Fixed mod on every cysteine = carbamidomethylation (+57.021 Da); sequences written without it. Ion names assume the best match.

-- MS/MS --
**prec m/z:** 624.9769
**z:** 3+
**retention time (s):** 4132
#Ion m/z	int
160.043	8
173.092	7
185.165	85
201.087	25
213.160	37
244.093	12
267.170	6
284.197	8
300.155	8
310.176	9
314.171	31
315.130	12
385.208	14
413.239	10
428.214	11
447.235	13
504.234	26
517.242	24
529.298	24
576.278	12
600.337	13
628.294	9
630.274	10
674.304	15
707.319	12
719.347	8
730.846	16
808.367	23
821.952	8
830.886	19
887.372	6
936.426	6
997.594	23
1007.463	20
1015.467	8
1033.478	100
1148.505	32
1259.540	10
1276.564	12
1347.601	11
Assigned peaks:
AE-CO internal 173.09
a_2 185.17
AE internal 201.09
b_2 213.16
QD internal 244.09
b_3 284.20
VAE internal 300.16
y_2 310.18
AEL internal 314.17
AQD internal 315.13
AELA internal 385.21
b_4 413.24
LAQD internal 428.21
y_3 447.24
y_8++ 517.24
y_4 576.28
y_10-NH3++ 630.27
y_11++ 674.30
y_5 707.32
y_12++ 730.85
y_6 808.37
y_14++ 830.89
y_7 936.43
y_8-H2O 1015.47
y_8 1033.48
y_9 1148.51
y_10-NH3 1259.54
y_10 1276.56
y_11 1347.60
What it could be:
- IVAELAQDPQTMEHYK (99%)
Elemental formula: C82H129N21O27S
Neutral mass: 1871.909 Da
Peptide ends: one end was not made by the enzyme

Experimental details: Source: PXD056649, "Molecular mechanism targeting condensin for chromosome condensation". Sample species: Saccharomyces cerevisiae. Purified proteins crosslinked with BS3 (or EDC/NHS), resolved by SDS-PAGE, bands reduced, alkylated, digested with GluC plus trypsin or trypsin only; EASY-Spray 50 cm C18 nanoLC, Orbitrap Fusion Lumos, high/high MS and MS2 in Orbitrap. The sample: material: recombinant full-length Sgo1 with condensin holo-complex; treatment: BS3 crosslinking; extract: gel band, GluC then trypsin digest. The digesting enzyme was trypsin. The mass spectrometer used for acquisition was Orbitrap Fusion Lumos.